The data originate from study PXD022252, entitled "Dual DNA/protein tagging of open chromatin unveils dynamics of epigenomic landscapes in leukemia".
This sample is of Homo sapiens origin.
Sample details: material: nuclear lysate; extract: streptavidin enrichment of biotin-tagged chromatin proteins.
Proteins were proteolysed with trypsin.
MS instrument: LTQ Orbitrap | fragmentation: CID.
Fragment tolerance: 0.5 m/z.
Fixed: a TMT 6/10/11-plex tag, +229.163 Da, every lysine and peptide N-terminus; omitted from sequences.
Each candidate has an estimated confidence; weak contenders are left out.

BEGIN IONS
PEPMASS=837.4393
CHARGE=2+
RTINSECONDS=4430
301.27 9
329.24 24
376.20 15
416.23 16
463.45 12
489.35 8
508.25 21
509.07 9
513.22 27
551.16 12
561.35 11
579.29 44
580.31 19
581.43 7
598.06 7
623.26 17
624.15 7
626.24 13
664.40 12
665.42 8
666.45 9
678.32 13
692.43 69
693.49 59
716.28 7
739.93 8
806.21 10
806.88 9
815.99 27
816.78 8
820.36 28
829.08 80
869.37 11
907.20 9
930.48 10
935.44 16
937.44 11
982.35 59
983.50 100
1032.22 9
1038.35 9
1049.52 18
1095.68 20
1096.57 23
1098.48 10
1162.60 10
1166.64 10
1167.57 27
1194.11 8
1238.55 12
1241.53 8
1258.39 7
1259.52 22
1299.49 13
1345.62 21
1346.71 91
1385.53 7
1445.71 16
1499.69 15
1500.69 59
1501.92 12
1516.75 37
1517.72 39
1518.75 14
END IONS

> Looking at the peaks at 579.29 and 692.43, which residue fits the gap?
Spacing 113.14 -> leucine or isoleucine (L/I), residue mass 113.08.

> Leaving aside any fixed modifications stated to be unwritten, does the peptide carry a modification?
Negative.

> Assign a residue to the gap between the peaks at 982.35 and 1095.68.
Difference 113.33, in line with leucine or isoleucine (L/I) (residue mass 113.08).

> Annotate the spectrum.
508.25	y4+
982.35	y8+
1095.68	y9+ +L
1345.62	y11+ +SY
329.24	b1+ +V
416.23	b2+ +S
579.29	b3+ +Y
692.43	b4+ +L
1166.64	b8+
1499.69	b11+ +AFD
1241.53	y10-NH3+
561.35	b3-H2O+
301.27	a1+
664.40	a4+
509.07	y4+ isotope
580.31	b3+ isotope

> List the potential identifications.
VSYLPFTEAFDR (prob. 0.99)

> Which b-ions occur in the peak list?
b1, b2, b3, b4, b8 and b11.

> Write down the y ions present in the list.
y4, y8, y9 and y11.

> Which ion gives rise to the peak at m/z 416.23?
What appears at m/z 416.23 is b2+, namely the first 2 residues (VS), charge 1+.